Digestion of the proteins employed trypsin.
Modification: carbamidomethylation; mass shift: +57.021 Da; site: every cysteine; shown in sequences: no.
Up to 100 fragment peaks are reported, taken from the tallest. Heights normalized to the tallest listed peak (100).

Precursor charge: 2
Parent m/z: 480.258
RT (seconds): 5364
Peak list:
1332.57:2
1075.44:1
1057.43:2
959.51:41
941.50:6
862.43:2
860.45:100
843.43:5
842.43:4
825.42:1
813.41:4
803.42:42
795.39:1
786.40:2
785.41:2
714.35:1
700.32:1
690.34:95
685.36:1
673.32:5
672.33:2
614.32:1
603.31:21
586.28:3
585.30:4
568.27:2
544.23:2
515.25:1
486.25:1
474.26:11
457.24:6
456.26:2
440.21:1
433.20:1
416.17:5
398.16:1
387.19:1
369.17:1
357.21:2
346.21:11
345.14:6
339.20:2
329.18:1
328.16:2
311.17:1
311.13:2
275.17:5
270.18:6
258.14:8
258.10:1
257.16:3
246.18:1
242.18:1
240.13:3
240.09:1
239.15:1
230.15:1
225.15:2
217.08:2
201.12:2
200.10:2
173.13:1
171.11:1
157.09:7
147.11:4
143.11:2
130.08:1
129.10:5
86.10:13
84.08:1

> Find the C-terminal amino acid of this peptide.
K, that is, lysine.

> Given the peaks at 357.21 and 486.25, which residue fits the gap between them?
The spacing comes out at 129.04. That corresponds to glutamate (E), residue mass 129.04.

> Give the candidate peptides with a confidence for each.
VGLSEQAQK (confidence 99%)

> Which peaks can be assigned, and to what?
275.17 → y2
346.21 → y3
474.26 → y4
603.31 → y5
690.34 → y6
803.42 → y7
860.45 → y8
270.18 → b3
357.21 → b4
486.25 → b5
614.32 → b6
685.36 → b7
813.41 → b8
130.08 → y1-NH3
258.14 → y2-NH3
329.18 → y3-NH3
456.26 → y4-H2O
457.24 → y4-NH3
585.30 → y5-H2O
586.28 → y5-NH3
672.33 → y6-H2O
673.32 → y6-NH3
785.41 → y7-H2O
786.40 → y7-NH3
842.43 → y8-H2O
843.43 → y8-NH3
339.20 → b4-H2O
795.39 → b8-H2O
242.18 → a3
959.51 → precursor
345.14 → internal SEQ
387.19 → internal GLSE
416.17 → internal SEQA
86.10 → immonium L/I

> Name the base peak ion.
Peak at m/z 860.45, assigned y8: the last 8 residues (GLSEQAQK), charge 1+.

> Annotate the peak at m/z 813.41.
Peak m/z 813.41 -> b8: the first 8 residues (VGLSEQAQ), charge 1+.